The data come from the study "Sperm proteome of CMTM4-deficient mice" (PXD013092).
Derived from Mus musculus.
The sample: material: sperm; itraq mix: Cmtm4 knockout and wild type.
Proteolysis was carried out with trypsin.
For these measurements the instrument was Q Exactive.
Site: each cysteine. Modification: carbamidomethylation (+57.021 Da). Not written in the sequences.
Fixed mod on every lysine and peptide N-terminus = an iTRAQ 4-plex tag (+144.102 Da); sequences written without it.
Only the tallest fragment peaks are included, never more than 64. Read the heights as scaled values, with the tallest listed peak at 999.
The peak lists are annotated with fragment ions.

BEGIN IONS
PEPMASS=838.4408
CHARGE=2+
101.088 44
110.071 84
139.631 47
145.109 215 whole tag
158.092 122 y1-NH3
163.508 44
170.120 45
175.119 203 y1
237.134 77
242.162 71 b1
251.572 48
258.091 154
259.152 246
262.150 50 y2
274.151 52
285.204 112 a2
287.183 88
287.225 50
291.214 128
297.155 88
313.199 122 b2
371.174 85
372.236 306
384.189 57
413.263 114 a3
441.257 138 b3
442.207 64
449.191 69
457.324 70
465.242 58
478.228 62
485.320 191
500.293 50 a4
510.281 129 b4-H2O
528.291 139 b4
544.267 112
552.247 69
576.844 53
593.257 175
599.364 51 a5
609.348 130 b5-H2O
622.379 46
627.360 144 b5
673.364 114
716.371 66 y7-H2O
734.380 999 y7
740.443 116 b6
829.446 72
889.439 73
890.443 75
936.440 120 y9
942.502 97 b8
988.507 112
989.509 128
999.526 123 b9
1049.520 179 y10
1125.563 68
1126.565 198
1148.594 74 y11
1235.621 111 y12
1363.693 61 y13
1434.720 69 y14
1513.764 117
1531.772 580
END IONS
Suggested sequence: PAQSVLSDGISQSSR [very strong]
Matched intensity: 48%
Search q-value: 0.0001
Protein: Dynein axonemal heavy chain 8 (Dnah8, Q91XQ0)
Location: 119-133
Neutral mass: 1674.867 Da
Residues whose order the peaks leave open: S7-D8, I10-S13